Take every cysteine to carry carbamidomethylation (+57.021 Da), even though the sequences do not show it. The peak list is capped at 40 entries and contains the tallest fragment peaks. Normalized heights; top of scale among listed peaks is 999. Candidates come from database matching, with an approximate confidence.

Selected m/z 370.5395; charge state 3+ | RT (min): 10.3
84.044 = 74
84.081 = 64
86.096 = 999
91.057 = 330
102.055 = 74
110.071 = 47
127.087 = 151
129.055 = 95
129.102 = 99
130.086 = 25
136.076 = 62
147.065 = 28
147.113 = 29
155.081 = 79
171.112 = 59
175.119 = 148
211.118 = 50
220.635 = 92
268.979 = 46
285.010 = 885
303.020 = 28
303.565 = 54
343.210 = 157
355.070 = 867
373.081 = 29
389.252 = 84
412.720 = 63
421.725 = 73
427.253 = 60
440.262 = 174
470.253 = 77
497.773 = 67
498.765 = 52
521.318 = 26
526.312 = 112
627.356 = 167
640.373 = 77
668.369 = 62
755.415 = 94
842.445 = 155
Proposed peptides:
  IGPSQTHTIR: 0.99
Modified residues: none | Elemental formula: C47H80N16O15 | Precursor error: -2.0 ppm | Share of listed intensity explained: 37% | Bond coverage: 8 of 9 | Source protein: Proteoglycan 4 (PRG4, Q92954) | Protein positions: 1308-1317 | Species: Homo sapiens | Neutral mass: 1108.597 Da
Fragment assignments:
84.044,imm(Q-NH3)
86.096,imm(L/I)
110.071,imm(H)
171.112,b2
175.119,y1
389.252,y3
412.720,y7-H2O(2+)
421.725,y7(2+)
470.253,y8(2+)
498.765,y9(2+)
526.312,y4
627.356,y5
755.415,y6
842.445,y7

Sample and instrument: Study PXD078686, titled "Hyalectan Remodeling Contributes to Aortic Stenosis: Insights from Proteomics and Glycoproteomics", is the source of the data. The sample under study is from Homo sapiens. The protein sample was treated with trypsin for digestion. Instrument = Q Exactive HF; fragmentation = HCD.